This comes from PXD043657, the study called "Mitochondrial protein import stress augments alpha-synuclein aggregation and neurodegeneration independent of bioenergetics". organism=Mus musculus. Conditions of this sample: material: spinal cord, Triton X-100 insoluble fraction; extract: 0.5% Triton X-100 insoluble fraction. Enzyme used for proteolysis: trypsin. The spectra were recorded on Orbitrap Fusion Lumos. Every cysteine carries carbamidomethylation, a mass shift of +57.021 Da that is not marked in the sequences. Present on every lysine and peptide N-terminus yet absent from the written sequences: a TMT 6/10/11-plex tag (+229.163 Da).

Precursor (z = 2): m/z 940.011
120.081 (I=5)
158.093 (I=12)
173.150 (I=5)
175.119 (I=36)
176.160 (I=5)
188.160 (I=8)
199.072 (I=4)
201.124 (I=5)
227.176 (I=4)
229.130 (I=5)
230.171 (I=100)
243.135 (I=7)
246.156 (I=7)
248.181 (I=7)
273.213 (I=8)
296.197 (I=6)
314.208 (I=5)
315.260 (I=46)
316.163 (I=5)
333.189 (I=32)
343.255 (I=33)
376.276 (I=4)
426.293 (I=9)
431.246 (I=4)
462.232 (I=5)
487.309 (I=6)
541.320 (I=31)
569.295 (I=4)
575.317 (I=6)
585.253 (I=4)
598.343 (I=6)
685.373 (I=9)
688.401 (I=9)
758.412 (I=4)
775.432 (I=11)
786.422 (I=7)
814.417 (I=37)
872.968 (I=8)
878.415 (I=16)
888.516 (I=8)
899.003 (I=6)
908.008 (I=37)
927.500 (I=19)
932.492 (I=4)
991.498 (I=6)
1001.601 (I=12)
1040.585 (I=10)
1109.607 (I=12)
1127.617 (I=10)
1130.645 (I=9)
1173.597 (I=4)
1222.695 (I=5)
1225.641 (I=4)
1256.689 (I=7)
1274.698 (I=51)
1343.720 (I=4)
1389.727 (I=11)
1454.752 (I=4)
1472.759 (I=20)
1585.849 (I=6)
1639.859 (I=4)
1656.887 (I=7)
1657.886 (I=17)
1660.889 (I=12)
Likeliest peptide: LM[Oxidation]DGSEILSLLESAR - almost certain, 99%
Mods: oxidation on M2; Cleavages seen: 13 of 14; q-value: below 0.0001; From protein: Band 4.1-like protein 3 (Epb41l3, Q9WV92); Position in protein: 631-645; Organism: Mus musculus; Neutral mass: 1878.007 Da
What each peak is:
tag ion: 230.17
y(12)+: 1274.70
a(1)+: 315.26
precursor-CH4SO++: 908.01
b(6)-CH4SO+: 814.42
y(1)+: 175.12
b(1)+: 343.26
y(3)+: 333.19
b(3)-CH4SO+: 541.32
y(14)-CH4SO+: 1472.76
b(7)-CH4SO+: 927.50
b(6)+: 878.42
y(1)-NH3+: 158.09
y(9)+: 1001.60
y(13)+: 1389.73
y(7)+: 775.43
b(9)-CH4SO+: 1127.62
b(8)-CH4SO+: 1040.59
y(10)+: 1130.65
b(5)-CH4SO+: 685.37
y(6)+: 688.40
b(2)-CH4SO+: 426.29
y(8)+: 888.52
y(2)+: 246.16
int. EI: 243.14
y(12)-H2O+: 1256.69
b(4)-CH4SO+: 598.34
b(7)+: 991.50
int. ILS-H2O: 296.20
y(5)+: 575.32
y(3)-NH3+: 316.16
y(4)+: 462.23
int. ILS: 314.21
int. LS: 201.12
y(2)-NH3+: 229.13
b(9)-H2O+: 1173.60
int. IL: 227.18
y(7)-NH3+: 758.41